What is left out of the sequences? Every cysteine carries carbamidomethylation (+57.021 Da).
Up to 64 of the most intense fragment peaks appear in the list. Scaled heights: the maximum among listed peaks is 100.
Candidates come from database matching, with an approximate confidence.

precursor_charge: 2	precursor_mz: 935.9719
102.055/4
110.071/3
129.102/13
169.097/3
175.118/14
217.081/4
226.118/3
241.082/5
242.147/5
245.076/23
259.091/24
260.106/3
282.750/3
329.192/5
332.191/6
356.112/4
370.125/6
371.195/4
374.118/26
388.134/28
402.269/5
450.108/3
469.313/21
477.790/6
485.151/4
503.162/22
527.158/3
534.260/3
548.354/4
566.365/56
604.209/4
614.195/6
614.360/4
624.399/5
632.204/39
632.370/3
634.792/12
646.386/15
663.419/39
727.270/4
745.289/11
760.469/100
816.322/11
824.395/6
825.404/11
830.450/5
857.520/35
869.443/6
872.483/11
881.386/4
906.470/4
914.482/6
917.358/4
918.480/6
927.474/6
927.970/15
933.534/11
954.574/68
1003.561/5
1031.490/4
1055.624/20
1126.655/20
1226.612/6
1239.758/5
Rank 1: DEEEEIATPPPPPPPKK (99%)
PTMs: none
Theoretical neutral mass: 1869.9360 Da
Matched intensity: 77%
Species: Homo sapiens
Interpreted peaks:
102.055/4 imm. E
110.071/3 unassigned
129.102/13 y1-H2O
169.097/3 unassigned
175.118/14 unassigned
217.081/4 a2
226.118/3 unassigned
241.082/5 int. EE-H2O
242.147/5 unassigned
245.076/23 b2
259.091/24 int. EE
260.106/3 unassigned
282.750/3 unassigned
329.192/5 unassigned
332.191/6 unassigned
356.112/4 b3-H2O
370.125/6 int. EEE-H2O
371.195/4 unassigned
374.118/26 b3
388.134/28 int. EEE
402.269/5 unassigned
450.108/3 unassigned
469.313/21 y4
477.790/6 y9++
485.151/4 b4-H2O
503.162/22 b4
527.158/3 unassigned
534.260/3 unassigned
548.354/4 unassigned
566.365/56 y5
604.209/4 a5
614.195/6 b5-H2O
614.360/4 int. PPPPPK
624.399/5 unassigned
632.204/39 b5
632.370/3 unassigned
634.792/12 unassigned
646.386/15 y6-NH3
663.419/39 y6
727.270/4 b6-H2O
745.289/11 b6
760.469/100 y7
816.322/11 b7
824.395/6 unassigned
825.404/11 unassigned
830.450/5 unassigned
857.520/35 y8
869.443/6 y16-H2O++
872.483/11 unassigned
881.386/4 unassigned
906.470/4 unassigned
914.482/6 unassigned
917.358/4 b8
918.480/6 unassigned
927.474/6 unassigned
927.970/15 unassigned
933.534/11 unassigned
954.574/68 y9
1003.561/5 unassigned
1031.490/4 unassigned
1055.624/20 y10
1126.655/20 y11
1226.612/6 unassigned
1239.758/5 y12

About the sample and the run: Organism: Homo sapiens. Recorded for this sample: run type: fraction series; strain: HCCLM3; material: cells; health: hepatocellular carcinoma; method: Q Exactive, data-dependent LC-MS/MS. How were the ions fragmented? By HCD.